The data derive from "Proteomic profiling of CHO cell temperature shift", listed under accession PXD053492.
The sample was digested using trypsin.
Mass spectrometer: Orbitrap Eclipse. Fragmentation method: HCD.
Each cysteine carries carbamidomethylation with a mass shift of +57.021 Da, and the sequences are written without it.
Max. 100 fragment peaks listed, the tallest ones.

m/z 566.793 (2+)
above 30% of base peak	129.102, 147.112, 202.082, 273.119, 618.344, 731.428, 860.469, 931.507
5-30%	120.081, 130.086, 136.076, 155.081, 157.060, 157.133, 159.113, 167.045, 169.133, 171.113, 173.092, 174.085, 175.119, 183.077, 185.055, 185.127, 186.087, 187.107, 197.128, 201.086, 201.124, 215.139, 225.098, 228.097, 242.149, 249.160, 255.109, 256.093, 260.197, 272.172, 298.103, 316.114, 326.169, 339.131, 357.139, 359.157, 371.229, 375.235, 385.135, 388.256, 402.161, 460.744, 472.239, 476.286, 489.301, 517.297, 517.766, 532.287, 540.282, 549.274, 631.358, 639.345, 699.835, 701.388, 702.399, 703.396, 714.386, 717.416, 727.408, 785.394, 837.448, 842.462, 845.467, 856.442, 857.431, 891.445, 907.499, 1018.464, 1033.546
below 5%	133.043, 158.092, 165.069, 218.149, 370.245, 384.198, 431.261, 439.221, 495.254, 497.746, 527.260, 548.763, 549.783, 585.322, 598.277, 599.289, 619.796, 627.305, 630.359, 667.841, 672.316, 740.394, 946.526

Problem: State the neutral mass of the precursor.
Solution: Applying (m/z − 1.00728) × 2 yields 1131.571 Da.

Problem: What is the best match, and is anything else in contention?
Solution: SNAELTEQIK - confident, 99%

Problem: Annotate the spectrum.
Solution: 147.11 is y_1+ +K | 260.20 is y_2+ +I | 388.26 is y_3+ +Q | 517.30 is y_4+ +E | 618.34 is y_5+ +T | 731.43 is y_6+ +L | 860.47 is y_7+ +E | 931.51 is y_8+ +A | 202.08 is b_2+ +SN | 273.12 is b_3+ +A | 402.16 is b_4+ +E | 129.10 is y_1-H2O+ | 130.09 is y_1-NH3+ | 370.25 is y_3-H2O+ | 371.23 is y_3-NH3+ | 842.46 is y_7-H2O+ | 185.06 is b_2-NH3+ | 255.11 is b_3-H2O+ | 256.09 is b_3-NH3+ | 385.14 is b_4-NH3+ | 598.28 is b_6-H2O+ | 174.09 is a_2+ | 158.09 is int(NA-CO) | 173.09 is int(AE-CO) | 183.08 is int(AE-H2O) | 186.09 is int(NA) | 197.13 is int(LT-H2O) | 201.09 is int(AE) | 215.14 is int(LT) | 242.15 is int(QI) | 359.16 is int(TEQ) | 472.24 is int(LTEQ)

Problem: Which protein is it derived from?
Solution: Transport and Golgi organization protein 1 homolog (Mia3, A0A9J7JJW1), residues 1401 to 1410; it is shared, with other genes numbering 3.